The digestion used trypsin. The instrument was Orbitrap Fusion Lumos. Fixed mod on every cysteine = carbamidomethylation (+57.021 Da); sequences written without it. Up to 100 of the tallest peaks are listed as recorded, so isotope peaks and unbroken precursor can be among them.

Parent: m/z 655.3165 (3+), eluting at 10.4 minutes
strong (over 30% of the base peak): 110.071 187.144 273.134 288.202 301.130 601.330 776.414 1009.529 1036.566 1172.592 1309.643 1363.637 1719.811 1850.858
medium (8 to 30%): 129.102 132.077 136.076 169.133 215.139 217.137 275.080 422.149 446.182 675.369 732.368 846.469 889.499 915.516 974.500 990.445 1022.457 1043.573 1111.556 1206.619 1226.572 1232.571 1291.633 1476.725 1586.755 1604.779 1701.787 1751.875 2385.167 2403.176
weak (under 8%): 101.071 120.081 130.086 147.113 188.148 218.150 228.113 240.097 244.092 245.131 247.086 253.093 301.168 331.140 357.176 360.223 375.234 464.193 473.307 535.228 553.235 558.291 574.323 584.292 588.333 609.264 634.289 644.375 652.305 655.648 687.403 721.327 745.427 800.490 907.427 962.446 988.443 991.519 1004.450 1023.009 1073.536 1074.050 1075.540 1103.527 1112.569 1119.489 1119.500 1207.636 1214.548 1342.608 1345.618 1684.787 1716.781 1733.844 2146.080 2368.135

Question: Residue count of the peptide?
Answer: Number of residues: 16.

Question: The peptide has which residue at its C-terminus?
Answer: That is arginine (R).

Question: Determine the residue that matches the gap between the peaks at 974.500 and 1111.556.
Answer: Measured gap 137.056 versus residue mass 137.059: a match to histidine (H).

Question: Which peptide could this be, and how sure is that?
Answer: LMDQIHDHLEMPELSR [99%]

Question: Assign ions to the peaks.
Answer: 375.234 = y3, 601.330 = y5, 301.168 = y5++, 732.368 = y6, 974.500 = y8, 1111.556 = y9, 1226.572 = y10, 1476.725 = y12, 1604.779 = y13, 1719.811 = y14, 1850.858 = y15, 245.131 = b2, 990.445 = b8, 1103.527 = b9, 1232.571 = b10, 1586.755 = y13-H2O, 1701.787 = y14-H2O, 721.327 = b6-NH3, 1214.548 = b10-H2O, 1684.787 = b14-H2O, 217.137 = a2, 962.446 = a8, 1075.540 = a9, 357.176 = DQI internal, 101.071 = imm. Q, 110.071 = imm. H, 1112.569 = y9 iso1

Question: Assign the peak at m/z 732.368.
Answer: For m/z 732.368, the assignment is y6: the last 6 residues (MPELSR), charge 1+.

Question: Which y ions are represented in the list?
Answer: y3, y5, y6, y8, y9, y10, y12, y13, y14 and y15.

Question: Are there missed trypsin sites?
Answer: No.